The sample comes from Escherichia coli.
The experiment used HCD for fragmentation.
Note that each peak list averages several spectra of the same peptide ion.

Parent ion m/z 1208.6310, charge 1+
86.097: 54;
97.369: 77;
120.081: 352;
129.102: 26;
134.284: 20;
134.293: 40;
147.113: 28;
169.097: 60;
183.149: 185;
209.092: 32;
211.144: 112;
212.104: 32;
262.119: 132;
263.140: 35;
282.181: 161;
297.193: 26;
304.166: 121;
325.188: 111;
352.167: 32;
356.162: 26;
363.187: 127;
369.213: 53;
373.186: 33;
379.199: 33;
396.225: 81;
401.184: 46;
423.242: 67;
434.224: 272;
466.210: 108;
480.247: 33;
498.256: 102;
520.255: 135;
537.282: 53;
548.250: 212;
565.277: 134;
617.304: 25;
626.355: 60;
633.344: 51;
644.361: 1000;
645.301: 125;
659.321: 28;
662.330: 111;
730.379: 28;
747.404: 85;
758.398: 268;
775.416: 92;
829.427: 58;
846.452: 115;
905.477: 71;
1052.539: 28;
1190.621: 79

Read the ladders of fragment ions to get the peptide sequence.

The precursor at m/z 1208.6310 with charge 1+ has a neutral mass of 1207.624 Da.

y ladder as read from the C-terminus, with water plus a proton (19.018) as the base:
y1 147.113: +128.095 = K
y3 363.187: +216.074 = a mass that would fit C + L/I, or D + T, or E + S
y4 434.224: +71.037 = A
y6 644.361: +210.137 = a mass that would fit L/I + P
y7 758.398: +114.037 = N
y8 905.477: +147.079 = F
y9 1052.539: +147.062 = F
Spacing between the final y ion and MH+: 156.09 = a mass that would fit R, or G + V

The b ladder begins at 1.007 (a proton) and is read from the N-terminus:
b ion 304.166: +303.159 = a mass that would fit F + R
b ion 565.277: +261.111 = a mass that would fit F + N
b ion 662.330: +97.053 = P
b ion 775.416: +113.086 = L/I
b ion 846.452: +71.036 = A
Spacing between the final b ion and MH+ minus water: 344.17 = a gap, not read here

Sequence with mass gaps: [156.09 Da]FFNPLA[216.074 Da]K. Mass does not tell L from I, so L stands for either.

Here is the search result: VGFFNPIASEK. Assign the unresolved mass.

156.09 = VG (calculated 156.090)
216.074 = SE (calculated 216.075)
Its calculated mass is 1207.624 Da, and the precursor gives 1207.624.

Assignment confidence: 99%
Matched peaks:
86.097 → Imm-L/I
120.081 → Imm-F
129.102 → a2
147.113 → y1
183.149 → int. PI-CO
211.144 → int. PI
212.104 → int. NP
262.119 → int. FN
282.181 → int. PIA
304.166 → b3
325.188 → int. NPI
352.167 → int. GFF
363.187 → y3
369.213 → int. PIAS
396.225 → int. NPIA
434.224 → y4
466.210 → int. GFFN
498.256 → int. PIASE
537.282 → a5
548.250 → b5-NH3
565.277 → b5
626.355 → y6-H2O
644.361 → y6
645.301 → b6-NH3
662.330 → b6
758.398 → y7
775.416 → b7
829.427 → b8-NH3
846.452 → b8
905.477 → y8
1052.539 → y9
1190.621 → parent-H2O